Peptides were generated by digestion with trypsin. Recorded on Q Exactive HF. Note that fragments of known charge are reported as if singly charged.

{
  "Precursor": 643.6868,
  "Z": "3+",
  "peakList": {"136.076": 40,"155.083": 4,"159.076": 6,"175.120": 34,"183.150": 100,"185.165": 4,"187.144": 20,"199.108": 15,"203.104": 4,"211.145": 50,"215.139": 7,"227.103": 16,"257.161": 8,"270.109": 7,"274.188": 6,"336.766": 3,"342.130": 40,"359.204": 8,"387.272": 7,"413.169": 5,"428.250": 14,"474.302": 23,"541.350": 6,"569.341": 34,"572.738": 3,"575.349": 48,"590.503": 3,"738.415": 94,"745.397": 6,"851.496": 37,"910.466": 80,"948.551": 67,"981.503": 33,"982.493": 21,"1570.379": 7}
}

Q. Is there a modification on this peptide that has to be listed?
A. No modification to report.

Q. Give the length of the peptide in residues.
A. Number of residues: 17.

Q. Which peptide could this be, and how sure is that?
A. TTRPLPEDAPLYTSIVR (confidence 99%)

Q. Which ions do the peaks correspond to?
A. 183.150 (int(PL-CO)) | 738.415 (y6) | 910.466 (b8) | 948.551 (y8) | 211.145 (int(PL)) | 575.349 (y5) | 342.130 (int(PED)) | 136.076 (imm Y) | 851.496 (y7) | 569.341 (b5) | 175.120 (y1) | 981.503 (b9) | 474.302 (y4) | 227.103 (int(PE)) | 199.108 (int(PE-CO)) | 257.161 (y2-NH3) | 359.204 (b3) | 387.272 (y3) | 541.350 (a5) | 274.188 (y2) | 413.169 (int(PEDA)) | 203.104 (b2)